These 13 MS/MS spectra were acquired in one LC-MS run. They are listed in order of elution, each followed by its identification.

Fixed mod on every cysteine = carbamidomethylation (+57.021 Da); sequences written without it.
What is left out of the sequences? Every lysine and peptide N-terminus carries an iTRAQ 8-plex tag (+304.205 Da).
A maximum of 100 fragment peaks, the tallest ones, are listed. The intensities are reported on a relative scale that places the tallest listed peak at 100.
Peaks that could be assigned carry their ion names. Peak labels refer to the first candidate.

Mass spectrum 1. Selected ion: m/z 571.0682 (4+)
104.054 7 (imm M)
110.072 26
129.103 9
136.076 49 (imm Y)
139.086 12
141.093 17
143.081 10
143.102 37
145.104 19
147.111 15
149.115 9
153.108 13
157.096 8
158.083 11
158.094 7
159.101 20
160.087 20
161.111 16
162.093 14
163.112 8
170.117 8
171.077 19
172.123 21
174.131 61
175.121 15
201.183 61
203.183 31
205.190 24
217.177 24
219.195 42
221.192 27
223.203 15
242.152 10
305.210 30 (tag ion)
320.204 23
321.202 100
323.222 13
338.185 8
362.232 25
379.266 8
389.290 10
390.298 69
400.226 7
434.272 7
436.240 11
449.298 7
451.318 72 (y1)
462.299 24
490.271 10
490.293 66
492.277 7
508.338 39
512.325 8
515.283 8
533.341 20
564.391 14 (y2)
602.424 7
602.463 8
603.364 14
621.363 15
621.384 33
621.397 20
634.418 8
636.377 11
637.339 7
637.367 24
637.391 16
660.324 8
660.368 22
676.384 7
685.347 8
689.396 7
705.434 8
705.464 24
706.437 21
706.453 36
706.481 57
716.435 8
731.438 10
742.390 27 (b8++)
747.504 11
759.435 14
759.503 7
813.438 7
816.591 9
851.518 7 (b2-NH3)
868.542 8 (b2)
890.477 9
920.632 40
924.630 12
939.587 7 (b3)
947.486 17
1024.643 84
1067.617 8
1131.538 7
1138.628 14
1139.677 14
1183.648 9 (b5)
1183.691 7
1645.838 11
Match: MKAEDGENYAIK [probable]

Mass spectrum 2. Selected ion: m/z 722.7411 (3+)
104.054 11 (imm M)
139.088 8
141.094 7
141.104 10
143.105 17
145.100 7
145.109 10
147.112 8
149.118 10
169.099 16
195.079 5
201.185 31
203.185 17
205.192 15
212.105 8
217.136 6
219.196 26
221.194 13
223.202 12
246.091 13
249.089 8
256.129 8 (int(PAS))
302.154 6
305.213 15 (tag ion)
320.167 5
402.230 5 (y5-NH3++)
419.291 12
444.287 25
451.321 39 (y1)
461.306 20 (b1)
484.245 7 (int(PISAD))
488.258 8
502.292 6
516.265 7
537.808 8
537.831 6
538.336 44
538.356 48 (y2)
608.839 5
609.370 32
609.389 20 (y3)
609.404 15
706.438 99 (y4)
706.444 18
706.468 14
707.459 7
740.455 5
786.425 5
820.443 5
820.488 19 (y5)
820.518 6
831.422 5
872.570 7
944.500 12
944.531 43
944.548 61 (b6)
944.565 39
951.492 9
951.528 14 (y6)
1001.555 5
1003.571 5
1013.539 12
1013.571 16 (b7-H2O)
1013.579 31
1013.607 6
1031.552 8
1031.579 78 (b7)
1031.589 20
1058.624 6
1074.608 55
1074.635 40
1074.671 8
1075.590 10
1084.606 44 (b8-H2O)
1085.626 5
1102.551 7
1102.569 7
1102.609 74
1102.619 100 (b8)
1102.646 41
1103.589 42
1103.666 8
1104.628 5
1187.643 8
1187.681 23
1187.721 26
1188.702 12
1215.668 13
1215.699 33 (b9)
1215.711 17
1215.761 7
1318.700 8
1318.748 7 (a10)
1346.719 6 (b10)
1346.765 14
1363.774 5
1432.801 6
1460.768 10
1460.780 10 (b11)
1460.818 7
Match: RPISADSAIMNPASK [confident]

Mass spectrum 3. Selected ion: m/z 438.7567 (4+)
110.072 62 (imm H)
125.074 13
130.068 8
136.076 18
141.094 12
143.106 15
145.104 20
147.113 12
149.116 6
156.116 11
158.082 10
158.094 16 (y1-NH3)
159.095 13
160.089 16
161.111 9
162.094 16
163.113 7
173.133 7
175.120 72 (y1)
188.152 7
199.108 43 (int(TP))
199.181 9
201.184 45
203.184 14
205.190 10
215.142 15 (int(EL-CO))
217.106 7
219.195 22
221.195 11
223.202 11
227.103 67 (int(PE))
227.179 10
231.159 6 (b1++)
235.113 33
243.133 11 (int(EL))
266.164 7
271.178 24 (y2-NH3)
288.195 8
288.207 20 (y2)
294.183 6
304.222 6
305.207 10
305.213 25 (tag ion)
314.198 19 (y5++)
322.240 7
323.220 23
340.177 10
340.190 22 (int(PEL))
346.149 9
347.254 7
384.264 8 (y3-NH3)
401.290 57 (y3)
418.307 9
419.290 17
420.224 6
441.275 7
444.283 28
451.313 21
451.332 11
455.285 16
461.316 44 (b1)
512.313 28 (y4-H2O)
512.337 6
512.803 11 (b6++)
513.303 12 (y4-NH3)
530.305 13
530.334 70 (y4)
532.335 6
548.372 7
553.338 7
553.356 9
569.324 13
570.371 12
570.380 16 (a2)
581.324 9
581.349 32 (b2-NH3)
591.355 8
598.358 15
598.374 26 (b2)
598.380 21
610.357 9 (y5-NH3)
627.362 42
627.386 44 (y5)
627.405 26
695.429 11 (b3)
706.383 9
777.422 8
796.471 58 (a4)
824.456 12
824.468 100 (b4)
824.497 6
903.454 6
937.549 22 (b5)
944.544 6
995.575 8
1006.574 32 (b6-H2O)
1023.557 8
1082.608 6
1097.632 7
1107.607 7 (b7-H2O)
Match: RHPELSTPELLR [confident]

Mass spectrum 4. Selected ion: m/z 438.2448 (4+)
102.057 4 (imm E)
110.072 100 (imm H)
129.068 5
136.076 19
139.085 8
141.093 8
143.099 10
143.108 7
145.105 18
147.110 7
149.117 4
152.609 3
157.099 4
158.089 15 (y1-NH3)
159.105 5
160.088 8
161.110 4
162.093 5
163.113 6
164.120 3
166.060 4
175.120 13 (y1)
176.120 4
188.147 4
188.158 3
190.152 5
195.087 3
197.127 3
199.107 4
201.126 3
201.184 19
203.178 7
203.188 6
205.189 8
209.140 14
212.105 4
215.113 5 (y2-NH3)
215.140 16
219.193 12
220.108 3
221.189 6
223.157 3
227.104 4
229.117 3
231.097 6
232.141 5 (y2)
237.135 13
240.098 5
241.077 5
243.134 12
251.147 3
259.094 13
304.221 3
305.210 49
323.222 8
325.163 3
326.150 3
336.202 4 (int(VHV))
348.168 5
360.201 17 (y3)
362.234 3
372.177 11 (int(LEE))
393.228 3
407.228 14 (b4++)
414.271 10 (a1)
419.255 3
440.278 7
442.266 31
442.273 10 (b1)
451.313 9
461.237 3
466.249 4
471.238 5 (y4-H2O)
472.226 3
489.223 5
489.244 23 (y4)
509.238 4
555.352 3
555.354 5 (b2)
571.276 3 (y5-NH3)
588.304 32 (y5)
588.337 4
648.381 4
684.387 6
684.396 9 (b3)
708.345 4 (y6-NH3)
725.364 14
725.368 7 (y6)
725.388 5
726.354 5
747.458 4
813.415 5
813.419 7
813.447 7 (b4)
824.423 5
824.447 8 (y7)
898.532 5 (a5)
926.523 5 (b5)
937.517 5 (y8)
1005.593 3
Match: HLEEIVHVEQGR [confident]

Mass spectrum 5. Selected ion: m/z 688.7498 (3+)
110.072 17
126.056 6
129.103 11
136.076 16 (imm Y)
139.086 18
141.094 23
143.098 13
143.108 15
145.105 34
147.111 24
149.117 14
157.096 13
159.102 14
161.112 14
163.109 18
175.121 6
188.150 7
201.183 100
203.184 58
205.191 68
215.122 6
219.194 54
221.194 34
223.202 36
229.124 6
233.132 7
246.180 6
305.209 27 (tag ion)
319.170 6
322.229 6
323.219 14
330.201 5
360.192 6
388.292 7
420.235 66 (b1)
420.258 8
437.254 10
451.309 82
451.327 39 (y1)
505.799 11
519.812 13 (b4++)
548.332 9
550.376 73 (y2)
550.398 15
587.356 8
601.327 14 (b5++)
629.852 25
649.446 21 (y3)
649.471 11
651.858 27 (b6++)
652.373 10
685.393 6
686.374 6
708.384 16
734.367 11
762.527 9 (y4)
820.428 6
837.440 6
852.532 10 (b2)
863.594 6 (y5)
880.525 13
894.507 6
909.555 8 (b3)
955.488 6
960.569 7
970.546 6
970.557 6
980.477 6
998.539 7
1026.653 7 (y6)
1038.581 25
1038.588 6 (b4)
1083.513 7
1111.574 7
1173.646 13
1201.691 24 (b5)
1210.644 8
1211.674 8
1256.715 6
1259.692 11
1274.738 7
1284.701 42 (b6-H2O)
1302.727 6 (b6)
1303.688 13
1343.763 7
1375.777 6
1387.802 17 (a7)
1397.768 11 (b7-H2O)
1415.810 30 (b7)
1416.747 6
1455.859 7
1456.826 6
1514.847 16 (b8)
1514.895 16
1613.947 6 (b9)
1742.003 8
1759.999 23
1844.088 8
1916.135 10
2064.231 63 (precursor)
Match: DKGEYTLVVK [confident]

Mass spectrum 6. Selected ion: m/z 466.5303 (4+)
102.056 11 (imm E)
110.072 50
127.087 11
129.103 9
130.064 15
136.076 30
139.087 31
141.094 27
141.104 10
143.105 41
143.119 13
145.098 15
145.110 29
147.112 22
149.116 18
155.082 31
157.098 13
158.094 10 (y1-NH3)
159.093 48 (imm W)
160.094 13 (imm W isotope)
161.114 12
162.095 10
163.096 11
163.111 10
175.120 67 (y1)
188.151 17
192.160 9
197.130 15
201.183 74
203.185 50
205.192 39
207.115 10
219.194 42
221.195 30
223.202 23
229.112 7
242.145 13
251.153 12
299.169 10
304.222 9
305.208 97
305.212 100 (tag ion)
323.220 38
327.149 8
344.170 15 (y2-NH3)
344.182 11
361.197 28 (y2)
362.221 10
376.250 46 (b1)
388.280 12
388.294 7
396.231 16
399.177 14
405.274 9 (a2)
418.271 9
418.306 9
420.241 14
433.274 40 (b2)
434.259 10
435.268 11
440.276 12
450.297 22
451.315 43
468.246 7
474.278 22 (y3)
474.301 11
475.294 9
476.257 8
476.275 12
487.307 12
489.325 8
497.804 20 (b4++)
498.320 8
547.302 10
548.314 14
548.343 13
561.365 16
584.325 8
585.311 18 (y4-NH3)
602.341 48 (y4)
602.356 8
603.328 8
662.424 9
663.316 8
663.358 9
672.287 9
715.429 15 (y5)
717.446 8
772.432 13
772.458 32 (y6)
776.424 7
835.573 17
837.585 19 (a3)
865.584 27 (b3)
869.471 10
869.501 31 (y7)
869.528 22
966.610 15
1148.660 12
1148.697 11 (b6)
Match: AGKEPGLQIWR [confident]

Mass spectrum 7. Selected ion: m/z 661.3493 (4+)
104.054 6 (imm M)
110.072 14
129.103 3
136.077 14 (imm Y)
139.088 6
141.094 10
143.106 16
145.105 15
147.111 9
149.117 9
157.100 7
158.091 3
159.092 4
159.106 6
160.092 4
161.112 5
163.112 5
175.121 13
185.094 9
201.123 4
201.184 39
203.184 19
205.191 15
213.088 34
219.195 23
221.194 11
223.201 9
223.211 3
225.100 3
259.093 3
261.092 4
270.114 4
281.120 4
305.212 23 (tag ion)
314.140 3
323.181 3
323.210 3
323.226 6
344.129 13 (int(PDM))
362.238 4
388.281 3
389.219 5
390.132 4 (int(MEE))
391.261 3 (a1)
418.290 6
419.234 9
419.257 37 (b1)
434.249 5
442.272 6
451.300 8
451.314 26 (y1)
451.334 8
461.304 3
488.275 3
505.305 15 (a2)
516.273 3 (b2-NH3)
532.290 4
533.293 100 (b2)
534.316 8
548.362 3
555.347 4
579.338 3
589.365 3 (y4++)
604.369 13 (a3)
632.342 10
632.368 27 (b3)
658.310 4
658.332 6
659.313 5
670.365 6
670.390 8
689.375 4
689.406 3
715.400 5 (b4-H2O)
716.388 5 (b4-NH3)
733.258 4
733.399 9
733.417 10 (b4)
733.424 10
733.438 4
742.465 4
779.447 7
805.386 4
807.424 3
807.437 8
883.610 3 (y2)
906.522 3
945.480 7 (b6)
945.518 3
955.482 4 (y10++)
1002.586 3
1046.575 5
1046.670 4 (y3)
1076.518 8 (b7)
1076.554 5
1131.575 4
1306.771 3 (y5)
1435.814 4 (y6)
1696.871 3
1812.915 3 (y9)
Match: NNVTPDMMEEMYKK [confident]

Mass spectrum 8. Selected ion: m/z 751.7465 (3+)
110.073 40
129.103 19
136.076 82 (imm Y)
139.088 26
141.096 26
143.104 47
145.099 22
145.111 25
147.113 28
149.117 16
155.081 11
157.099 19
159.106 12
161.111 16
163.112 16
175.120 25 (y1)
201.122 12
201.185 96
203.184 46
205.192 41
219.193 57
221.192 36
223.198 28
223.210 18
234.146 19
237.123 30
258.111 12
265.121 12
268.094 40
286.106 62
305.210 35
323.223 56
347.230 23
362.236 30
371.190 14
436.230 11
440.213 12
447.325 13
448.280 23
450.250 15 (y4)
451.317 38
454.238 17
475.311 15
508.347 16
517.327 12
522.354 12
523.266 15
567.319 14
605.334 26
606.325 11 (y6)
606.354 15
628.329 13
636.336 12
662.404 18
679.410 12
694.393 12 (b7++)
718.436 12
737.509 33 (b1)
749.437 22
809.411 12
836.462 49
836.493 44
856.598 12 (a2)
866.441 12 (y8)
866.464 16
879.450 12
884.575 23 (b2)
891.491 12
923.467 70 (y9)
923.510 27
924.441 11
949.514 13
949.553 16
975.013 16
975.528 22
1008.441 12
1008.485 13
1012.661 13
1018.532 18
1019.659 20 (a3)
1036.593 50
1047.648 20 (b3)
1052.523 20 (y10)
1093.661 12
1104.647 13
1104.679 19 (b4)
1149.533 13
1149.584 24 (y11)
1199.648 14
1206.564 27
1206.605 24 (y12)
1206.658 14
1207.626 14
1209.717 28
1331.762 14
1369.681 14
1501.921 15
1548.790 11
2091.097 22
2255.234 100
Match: KFYGPEGPYGVFAGR [confident]

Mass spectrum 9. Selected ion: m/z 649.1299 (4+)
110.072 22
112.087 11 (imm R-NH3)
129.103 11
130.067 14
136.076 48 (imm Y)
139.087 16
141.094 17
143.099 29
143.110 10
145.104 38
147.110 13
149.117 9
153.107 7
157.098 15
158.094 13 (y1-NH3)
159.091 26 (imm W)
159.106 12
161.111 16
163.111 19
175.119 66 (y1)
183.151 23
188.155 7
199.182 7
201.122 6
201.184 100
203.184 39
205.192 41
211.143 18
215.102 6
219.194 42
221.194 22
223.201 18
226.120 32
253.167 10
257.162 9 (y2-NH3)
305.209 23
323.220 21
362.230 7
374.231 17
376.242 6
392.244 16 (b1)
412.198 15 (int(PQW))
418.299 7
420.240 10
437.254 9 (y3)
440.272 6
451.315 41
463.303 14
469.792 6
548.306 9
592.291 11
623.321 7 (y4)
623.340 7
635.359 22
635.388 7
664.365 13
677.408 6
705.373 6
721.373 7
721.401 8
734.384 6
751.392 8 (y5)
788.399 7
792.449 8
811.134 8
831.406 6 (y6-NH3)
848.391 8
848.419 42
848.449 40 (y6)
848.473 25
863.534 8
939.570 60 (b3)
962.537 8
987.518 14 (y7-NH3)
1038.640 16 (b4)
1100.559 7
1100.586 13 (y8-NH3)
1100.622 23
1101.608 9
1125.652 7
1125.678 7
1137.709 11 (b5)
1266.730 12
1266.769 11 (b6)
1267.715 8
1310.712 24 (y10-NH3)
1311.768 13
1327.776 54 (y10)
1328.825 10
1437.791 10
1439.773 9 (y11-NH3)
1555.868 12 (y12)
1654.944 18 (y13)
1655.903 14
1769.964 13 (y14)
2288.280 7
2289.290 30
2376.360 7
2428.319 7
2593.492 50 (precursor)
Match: SKDVVEPLLRPQWYVR [confident]

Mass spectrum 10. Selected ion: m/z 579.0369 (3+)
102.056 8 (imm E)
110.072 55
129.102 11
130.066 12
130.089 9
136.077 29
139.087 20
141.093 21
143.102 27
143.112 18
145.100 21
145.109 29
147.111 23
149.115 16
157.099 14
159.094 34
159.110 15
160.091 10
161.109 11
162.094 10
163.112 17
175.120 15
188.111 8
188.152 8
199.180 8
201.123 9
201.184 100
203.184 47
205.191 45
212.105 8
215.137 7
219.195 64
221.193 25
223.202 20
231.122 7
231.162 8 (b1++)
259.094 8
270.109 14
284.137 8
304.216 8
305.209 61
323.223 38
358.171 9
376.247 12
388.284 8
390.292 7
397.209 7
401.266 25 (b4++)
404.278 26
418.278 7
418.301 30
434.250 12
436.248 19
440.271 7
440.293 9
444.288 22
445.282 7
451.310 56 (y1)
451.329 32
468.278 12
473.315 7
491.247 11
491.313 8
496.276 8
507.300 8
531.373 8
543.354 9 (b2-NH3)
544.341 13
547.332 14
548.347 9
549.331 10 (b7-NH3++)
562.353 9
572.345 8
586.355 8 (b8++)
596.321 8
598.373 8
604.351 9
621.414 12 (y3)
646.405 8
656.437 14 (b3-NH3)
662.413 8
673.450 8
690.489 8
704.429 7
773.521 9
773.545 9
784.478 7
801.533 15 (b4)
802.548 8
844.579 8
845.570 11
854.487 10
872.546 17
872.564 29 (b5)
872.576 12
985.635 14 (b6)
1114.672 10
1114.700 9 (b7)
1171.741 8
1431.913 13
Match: RVLQALEGLK [probable]

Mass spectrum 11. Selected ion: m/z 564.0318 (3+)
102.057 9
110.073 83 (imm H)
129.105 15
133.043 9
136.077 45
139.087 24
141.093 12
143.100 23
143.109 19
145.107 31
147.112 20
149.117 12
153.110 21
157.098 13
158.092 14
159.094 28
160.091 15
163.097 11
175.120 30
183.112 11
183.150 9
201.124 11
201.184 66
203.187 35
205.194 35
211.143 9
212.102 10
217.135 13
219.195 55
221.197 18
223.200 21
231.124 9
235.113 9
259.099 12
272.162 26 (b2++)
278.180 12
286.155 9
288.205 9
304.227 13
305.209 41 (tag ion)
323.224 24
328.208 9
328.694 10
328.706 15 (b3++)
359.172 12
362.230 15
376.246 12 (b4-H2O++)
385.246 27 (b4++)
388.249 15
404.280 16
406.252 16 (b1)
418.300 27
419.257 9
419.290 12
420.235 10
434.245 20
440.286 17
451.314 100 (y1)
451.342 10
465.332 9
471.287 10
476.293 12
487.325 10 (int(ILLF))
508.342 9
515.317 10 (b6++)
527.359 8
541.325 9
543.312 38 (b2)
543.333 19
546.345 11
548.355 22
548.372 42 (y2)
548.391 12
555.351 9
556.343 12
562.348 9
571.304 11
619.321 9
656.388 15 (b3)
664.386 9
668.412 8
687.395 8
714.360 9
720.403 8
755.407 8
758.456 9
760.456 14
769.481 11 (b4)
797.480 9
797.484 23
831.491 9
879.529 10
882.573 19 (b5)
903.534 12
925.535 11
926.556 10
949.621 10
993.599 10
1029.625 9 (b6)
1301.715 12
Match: THILLFLPK [confident]

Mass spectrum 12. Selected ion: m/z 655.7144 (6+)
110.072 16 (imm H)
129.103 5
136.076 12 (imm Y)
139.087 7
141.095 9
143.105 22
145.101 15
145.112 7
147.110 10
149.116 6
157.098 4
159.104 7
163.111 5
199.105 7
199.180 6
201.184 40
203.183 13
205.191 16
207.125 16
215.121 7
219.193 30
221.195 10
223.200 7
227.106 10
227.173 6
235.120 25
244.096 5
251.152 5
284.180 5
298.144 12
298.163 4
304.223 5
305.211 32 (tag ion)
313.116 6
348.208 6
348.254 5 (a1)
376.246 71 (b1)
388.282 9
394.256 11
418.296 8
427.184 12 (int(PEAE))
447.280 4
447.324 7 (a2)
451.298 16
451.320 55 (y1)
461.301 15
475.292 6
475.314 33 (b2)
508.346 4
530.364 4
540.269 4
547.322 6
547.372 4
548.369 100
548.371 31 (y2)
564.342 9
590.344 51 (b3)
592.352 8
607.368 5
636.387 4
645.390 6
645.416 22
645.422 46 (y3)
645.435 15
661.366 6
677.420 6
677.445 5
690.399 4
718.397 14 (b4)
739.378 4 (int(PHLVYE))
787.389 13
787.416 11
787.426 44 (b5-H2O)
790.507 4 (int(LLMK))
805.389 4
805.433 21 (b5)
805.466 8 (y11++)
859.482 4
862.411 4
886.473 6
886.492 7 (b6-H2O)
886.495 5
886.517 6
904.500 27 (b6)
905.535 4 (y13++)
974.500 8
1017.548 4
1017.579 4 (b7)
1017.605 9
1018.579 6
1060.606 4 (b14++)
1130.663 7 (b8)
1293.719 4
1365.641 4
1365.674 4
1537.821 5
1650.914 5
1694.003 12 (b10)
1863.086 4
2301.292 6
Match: AVDQSVLLMKPEAELSPHLVYELLPPK [confident]

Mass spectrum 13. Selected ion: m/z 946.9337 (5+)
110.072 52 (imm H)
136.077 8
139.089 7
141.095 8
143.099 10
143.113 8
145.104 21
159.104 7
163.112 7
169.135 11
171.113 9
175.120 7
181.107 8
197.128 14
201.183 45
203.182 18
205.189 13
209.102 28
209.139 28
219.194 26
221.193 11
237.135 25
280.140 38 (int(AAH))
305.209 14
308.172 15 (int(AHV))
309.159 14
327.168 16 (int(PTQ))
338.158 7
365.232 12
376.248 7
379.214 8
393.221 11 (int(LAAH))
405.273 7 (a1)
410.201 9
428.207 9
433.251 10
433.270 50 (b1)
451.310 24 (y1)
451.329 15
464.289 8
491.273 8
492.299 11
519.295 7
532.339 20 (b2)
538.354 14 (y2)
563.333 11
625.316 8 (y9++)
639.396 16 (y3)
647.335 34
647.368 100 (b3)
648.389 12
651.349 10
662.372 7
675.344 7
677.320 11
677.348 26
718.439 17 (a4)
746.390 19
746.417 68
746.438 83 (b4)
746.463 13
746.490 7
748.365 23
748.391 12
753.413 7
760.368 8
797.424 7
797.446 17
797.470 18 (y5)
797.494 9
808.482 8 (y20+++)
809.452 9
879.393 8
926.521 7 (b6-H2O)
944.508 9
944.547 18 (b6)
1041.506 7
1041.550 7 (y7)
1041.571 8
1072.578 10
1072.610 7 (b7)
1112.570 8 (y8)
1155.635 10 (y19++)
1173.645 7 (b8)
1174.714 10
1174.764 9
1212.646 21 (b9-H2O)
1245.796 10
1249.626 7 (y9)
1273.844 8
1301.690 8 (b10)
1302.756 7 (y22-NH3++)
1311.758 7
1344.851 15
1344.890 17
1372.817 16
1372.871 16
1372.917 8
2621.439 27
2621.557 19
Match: QVDVPTQTGAFGILAAHVPTLQVLRPGLVVVHAEDGTTSK [probable]

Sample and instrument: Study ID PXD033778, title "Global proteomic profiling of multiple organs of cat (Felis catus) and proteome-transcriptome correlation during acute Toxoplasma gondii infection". Species sampled: Felis catus. Conditions of this sample: time: 7 days post-infection. Digested with trypsin. Acquired on TripleTOF 5600.